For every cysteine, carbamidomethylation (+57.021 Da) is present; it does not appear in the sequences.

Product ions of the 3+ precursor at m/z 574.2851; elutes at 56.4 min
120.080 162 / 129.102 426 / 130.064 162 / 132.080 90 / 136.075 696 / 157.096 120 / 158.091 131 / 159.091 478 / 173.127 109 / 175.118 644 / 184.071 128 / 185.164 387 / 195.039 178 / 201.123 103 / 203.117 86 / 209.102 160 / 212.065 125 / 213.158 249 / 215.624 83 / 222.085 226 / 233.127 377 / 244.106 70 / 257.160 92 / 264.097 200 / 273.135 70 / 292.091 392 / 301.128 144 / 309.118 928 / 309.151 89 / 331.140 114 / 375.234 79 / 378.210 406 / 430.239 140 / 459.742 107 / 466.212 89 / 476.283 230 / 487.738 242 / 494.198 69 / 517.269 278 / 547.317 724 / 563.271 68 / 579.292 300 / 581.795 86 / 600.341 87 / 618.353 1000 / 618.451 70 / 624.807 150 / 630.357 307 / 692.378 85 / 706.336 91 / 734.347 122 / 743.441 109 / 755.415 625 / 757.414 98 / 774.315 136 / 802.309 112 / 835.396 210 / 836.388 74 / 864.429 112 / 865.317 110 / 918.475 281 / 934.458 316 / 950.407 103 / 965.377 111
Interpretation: GRFDGDGCLLLSPASR
Conf.: probable, 90%
Mods: only the fixed ones; Chemical formula: C72H117N23O24S; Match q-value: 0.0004; Protein match: CRISPR-associated protein, Cas6-related (cas6, A0A0K2GAP6); Organism: Nitrospira moscoviensis; Order not shown by the fragments: G1-C8, P13-S15
Assigned peaks: {"175.118": "y_1", "430.239": "y_4", "215.624": "y_4++", "517.269": "y_5", "630.357": "y_6", "743.441": "y_7", "865.317": "b_8", "158.091": "y_1-NH3", "120.080": "imm F"}

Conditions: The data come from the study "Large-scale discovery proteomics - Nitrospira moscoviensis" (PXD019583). Sample species: Nitrospira moscoviensis. Sample details: run type: fraction series; strain: M-1; genome: NZ_CP011801.1; material: cells; medium: NOB mineral salts medium with nitrite; setting: membrane bioreactor, steady state; extract: soluble protein fraction, high pH reversed-phase fractionated; fraction: high pH fraction 5. Digestion enzyme: trypsin. Spectrometer: Q Exactive.